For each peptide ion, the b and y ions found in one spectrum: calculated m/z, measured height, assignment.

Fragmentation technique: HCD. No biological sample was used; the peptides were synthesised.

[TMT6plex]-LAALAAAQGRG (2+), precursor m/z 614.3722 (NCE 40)
343.254|100 "b1"
669.450|98 "b5"
485.328|86 "b3"
885.490|78 "y10"
598.413|76 "b4"
414.291|74 "b2"
740.487|63 "b6"
630.332|31 "y7"
814.453|31 "y9"
743.416|23 "y8"
811.524|23 "b7"
559.295|20 "y6"
289.162|13 "y3"
488.258|13 "y5"
417.220|11 "y4"
576.856|8 "b10++"
232.140|7 "y2"
939.582|4 "b8"

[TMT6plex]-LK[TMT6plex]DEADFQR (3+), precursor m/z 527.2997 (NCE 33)
565.827|100 "b6++"
450.246|39 "y3"
408.273|37 "b3++"
703.390|19 "b8++"
639.361|18 "b7++"
175.119|17 "y1"
765.353|14 "y6"
472.794|12 "b4++"
508.313|7 "b5++"
619.322|7 "y8++"
636.310|6 "y5"
350.760|4 "b2++"
880.380|3 "y7"
343.254|2 "b1"
303.178|1 "y2"

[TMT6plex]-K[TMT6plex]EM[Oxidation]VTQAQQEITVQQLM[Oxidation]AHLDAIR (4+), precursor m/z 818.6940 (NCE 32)
824.442|100 "b10++"
695.892|75 "b8++"
759.921|50 "b9++"
175.119|42 "y1"
631.863|42 "b7++"
795.447|42 "y7"
359.240|33 "y3"
596.344|33 "b6++"
724.410|33 "y6"
1055.567|33 "y9"
880.984|25 "b11++"
931.508|25 "b12++"
942.483|25 "y8"
474.267|17 "y4"
528.287|17 "y9++"
532.315|17 "b5++"
587.351|17 "y5"
1063.622|17 "b5"
1311.684|17 "y11"
362.709|8 "y6++"
481.791|8 "b4++"
656.346|8 "y11++"
1183.625|8 "y10"